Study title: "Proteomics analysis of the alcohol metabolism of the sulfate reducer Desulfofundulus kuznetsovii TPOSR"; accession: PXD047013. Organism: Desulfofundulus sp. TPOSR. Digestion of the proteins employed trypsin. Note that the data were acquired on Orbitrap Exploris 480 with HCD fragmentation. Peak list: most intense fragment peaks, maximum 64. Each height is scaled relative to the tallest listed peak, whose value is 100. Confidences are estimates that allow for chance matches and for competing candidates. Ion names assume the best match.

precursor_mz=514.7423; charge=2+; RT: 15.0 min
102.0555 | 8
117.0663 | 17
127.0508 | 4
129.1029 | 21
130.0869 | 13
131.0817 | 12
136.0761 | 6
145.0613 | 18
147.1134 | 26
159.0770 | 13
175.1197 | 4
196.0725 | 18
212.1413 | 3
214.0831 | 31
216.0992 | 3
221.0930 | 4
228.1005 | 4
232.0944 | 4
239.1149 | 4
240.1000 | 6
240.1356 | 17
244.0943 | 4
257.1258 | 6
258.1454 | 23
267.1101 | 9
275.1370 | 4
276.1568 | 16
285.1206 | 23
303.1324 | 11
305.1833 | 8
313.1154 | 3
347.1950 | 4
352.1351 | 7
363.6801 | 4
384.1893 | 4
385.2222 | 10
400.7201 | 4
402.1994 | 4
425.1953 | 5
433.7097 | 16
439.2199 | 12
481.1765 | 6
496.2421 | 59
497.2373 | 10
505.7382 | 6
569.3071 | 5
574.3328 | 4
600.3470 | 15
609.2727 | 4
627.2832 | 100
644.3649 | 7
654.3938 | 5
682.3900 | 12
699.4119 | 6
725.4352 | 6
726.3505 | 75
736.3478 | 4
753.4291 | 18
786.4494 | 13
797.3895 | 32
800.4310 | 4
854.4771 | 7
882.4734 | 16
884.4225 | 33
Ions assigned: E immonium = 102.0555, a2 = 117.0663, b2-H2O = 127.0508, y1-H2O = 129.1029, y1-NH3 = 130.0869, SA-CO internal = 131.0817, Y immonium = 136.0761, b2 = 145.0613, y1 = 147.1134, SA internal = 159.0770, b3-H2O = 214.0831, GY internal = 221.0930, b3 = 232.0944, y2-H2O = 258.1454, a4 = 275.1370, y2 = 276.1568, b4-H2O = 285.1206, b4 = 303.1324, MGY internal = 352.1351, y6++ = 363.6801, b5-H2O = 384.1893, b5 = 402.1994, y8-H2O++ = 433.7097, y3 = 439.2199, MGYE internal = 481.1765, y4 = 496.2421, precursor-H2O++ = 505.7382, y5-H2O = 609.2727, y5 = 627.2832, y6 = 726.3505, y7 = 797.3895, y8 = 884.4225
Peptide: GSSAVMGYEK
Posterior probability: 0.99
PTMs: none
Formula: C43H69N11O16S
Calculated monoisotopic mass: 1027.4644 Da
Intensity explained: 72%
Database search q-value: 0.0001